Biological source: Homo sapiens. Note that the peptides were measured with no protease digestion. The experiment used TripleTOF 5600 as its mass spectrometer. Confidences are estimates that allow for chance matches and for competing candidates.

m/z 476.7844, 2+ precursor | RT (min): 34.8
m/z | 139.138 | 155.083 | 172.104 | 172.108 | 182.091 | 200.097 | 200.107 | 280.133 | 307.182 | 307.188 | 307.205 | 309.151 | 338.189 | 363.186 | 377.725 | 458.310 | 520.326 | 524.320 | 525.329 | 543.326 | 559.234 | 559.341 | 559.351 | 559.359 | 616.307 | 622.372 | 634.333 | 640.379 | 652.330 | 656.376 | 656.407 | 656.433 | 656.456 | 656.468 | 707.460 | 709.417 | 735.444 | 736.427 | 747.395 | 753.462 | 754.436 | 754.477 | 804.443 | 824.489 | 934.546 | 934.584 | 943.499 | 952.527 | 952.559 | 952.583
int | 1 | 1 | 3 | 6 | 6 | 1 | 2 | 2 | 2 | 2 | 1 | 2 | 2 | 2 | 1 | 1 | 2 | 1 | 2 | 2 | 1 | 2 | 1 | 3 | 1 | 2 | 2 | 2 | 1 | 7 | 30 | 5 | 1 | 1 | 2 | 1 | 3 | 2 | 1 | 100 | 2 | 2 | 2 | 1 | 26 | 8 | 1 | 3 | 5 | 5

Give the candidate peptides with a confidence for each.
QAPPTRIGL (almost certain)

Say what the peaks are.
172.108 a2, 182.091 b2-H2O, 280.133 b3-NH3, 458.310 y4, 559.359 y5, 622.372 int(PPTRIG), 634.333 b6-NH3, 656.407 y6, 735.444 y7-H2O, 736.427 y7-NH3, 753.462 y7, 804.443 b8-NH3, 824.489 y8, 952.559 precursor

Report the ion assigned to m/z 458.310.
The signal at m/z 458.310 corresponds to y4, namely the last 4 residues (RIGL), charge 1+.

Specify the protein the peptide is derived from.
Eukaryotic translation initiation factor 3 subunit A (EIF3A, Q14152), residues 362 to 370.